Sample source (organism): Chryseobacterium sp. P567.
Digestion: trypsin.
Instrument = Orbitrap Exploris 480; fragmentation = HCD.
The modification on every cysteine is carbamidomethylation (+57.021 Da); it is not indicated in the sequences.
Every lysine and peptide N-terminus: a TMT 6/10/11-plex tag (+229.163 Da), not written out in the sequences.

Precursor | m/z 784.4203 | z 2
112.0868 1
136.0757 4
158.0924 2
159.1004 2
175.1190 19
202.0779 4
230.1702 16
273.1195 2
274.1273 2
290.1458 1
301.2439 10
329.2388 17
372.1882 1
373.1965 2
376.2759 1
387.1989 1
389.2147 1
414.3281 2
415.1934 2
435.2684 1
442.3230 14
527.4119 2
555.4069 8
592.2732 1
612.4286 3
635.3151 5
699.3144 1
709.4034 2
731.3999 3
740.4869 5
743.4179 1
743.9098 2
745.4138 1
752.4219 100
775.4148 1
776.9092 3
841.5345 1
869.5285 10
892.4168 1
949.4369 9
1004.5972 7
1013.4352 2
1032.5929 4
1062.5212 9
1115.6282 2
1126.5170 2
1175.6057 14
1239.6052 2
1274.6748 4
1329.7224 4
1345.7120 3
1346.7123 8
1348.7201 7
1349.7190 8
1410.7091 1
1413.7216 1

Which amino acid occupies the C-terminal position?
R = arginine.

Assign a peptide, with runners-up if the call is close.
VIIGQEYM[Oxidation]VDR (firm)

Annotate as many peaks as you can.
175.12 y_1, 290.15 y_2, 389.21 y_3, 699.31 y_5, 1013.44 y_8, 1126.52 y_9, 1239.61 y_10, 329.24 b_1, 442.32 b_2, 555.41 b_3, 612.43 b_4, 740.49 b_5, 869.53 b_6, 1032.59 b_7, 158.09 y_1-NH3, 273.12 y_2-NH3, 372.19 y_3-NH3, 635.32 y_5-CH4SO, 892.42 y_7-CH4SO, 949.44 y_8-CH4SO, 1062.52 y_9-CH4SO, 1175.61 y_10-CH4SO, 1115.63 b_8-CH4SO, 1329.72 b_10-CH4SO, 301.24 a_1, 414.33 a_2, 527.41 a_3, 841.53 a_6, 1004.60 a_7, 752.42 precursor-CH4SO++, 775.41 precursor-H2O++, 112.09 imm. R-NH3, 136.08 imm. Y, 230.17 tag ion

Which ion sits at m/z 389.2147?
m/z 389.2147 corresponds to y_3, i.e. the last 3 residues (VDR), charge 1+.